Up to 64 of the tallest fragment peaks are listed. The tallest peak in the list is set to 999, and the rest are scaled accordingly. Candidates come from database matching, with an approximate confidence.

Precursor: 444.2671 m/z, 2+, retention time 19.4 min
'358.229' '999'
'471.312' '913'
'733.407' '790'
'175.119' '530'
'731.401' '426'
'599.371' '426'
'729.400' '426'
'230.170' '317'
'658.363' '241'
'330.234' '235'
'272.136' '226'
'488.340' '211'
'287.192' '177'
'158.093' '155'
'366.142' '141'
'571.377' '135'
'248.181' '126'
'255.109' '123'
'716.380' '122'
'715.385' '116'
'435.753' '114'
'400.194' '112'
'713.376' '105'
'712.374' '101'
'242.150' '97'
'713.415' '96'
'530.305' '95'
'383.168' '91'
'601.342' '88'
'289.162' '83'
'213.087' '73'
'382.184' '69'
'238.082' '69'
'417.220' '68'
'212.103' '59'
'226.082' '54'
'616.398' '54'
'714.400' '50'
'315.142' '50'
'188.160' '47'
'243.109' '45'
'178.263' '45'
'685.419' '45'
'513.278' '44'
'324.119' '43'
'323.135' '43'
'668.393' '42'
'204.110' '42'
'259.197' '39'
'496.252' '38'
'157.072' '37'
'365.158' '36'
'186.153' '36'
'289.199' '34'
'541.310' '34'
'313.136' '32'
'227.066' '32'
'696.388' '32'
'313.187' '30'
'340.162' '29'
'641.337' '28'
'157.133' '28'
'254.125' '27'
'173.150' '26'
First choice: [TMT6plex]-GALQGGR
Confidence in the match: 55%
Competing matches: [TMT6plex]-GLAQGGR (confidence 15%)
Peak annotations, taking the likeliest candidate: 175.119 is y1, 289.162 is y3, 417.220 is y4, 530.305 is y5, 601.342 is y6, 287.192 is b1, 358.229 is b2, 471.312 is b3, 599.371 is b4, 713.415 is b6, 158.093 is y1-NH3, 272.136 is y3-NH3, 400.194 is y4-NH3, 513.278 is y5-NH3, 696.388 is b6-NH3, 259.197 is a1, 330.234 is a2, 571.377 is a4, 685.419 is a6, 435.753 is parent-NH3^2+, 242.150 is int. LQ, 243.109 is int. QGG, 313.187 is int. ALQ, 230.170 is tag ion

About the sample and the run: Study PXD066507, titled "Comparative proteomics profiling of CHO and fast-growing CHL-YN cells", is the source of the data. Source organism: Cricetulus griseus. The study compares the proteomes of antibody-producing Chinese hamster lung (CHL-YN) cells, antibody-producing CHO-K1 cells and Chinese hamster lung tissue. The aim is to find which features of the fast-growing CHL-YN host come from the tissue and which are unique to the cell line. Biological triplicates of each group were TMT10plex-labelled, pooled and fractionated into 24 fractions, so each run holds all groups. Proteolysis: trypsin. Setup: Orbitrap Fusion Lumos, HCD.